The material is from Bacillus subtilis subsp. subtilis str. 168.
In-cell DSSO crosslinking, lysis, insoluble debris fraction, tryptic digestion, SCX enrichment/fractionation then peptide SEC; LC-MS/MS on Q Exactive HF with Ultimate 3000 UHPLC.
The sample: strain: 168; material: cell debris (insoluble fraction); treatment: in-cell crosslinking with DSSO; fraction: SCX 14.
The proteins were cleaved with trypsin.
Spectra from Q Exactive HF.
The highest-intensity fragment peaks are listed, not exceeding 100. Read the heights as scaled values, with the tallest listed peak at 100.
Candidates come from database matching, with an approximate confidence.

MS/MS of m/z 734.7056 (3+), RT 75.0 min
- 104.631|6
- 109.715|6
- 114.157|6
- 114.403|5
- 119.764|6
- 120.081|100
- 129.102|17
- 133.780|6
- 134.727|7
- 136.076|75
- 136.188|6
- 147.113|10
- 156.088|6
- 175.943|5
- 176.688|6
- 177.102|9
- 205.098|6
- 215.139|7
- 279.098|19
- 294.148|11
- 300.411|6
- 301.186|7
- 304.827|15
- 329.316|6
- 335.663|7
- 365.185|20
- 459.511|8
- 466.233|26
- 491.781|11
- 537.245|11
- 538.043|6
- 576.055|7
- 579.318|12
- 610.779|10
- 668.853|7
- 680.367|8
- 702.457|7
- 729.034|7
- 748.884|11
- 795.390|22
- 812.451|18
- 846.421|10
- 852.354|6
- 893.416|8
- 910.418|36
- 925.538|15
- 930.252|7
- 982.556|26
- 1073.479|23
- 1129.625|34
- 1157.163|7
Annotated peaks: y1 147.113, y2 294.148, y3 365.185, y4 466.233, y5 579.318, y6 680.367, y7 795.390, y8 910.418, y9 1073.479, y9++ 537.245, y10++ 610.779, b7 812.451, b8 925.538, b9 982.556, b9++ 491.781, b10 1129.625, y1-H2O 129.102, y3-CH4SO 301.186, y8-CH4SO 846.421, parent-NH3+++ 729.034, GF-CO internal 177.102, GF internal 205.098, TI internal 215.139, YD internal 279.098, Imm-F 120.081, Imm-Y 136.076
Candidate peptides:
#1 KLNLVDELGFYDDTITAM(ox)K [99%]
Calculated mass: 2201.0926 Da
Explained intensity: 76%
Bond coverage: 12 of 18
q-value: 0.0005
Source protein: Putative signal peptide peptidase SppA (sppA, O34525)
Species: Bacillus subtilis
Observed mass: 2201.095 Da
Order not shown by the fragments: K1-E7